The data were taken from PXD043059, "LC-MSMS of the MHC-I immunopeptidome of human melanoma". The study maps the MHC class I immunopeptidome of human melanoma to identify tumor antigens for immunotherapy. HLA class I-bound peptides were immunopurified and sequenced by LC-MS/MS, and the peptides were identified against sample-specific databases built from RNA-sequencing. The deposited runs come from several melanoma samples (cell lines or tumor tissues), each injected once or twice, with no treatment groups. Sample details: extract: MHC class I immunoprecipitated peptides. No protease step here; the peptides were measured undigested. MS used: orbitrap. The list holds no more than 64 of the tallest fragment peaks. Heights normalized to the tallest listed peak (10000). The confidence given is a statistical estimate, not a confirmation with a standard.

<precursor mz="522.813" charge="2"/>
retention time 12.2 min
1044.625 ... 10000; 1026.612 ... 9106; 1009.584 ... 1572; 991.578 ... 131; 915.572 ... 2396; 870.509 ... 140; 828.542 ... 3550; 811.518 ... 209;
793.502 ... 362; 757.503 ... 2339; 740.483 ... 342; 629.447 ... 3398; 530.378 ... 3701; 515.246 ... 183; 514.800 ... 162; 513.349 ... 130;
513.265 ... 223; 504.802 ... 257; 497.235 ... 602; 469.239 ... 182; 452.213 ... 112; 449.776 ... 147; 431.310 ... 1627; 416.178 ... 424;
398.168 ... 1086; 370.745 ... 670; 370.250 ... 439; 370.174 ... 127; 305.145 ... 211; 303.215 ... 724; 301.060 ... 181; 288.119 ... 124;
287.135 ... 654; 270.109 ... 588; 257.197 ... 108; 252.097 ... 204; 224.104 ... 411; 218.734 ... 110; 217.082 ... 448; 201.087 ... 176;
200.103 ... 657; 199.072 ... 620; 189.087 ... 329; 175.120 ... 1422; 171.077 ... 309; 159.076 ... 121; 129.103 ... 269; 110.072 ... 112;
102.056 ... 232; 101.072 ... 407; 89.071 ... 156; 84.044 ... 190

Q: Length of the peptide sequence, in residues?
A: Peptide length = 9 residues.

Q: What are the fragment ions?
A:
84.04	imm(E-H2O)
101.07	imm(Q)
102.06	a1
159.08	internal SA
175.12	y1
189.09	a2
199.07	b2-H2O
200.10	internal AQ
217.08	b2
257.20	internal KK
270.11	b3-H2O
287.14	internal SAQ
288.12	b3
303.22	y2
370.75	y6-NH3^2
398.17	b4-H2O
416.18	b4
431.31	y3
449.78	y8-NH3^2
497.24	b5-H2O
513.35	y4-NH3
515.25	b5
530.38	y4
629.45	y5
740.48	y6-NH3
757.50	y6
811.52	y7-NH3
828.54	y7
870.51	b8
915.57	y8
1044.63	parent

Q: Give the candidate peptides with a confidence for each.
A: ESAQVVKKR
Confidence: 0.99
Not ruled out: -

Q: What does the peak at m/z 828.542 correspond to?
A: The signal at m/z 828.542 is annotated y7: the last 7 residues (AQVVKKR), charge 1+.

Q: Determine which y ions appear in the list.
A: y1, y2, y3, y4, y5, y6, y7 and y8.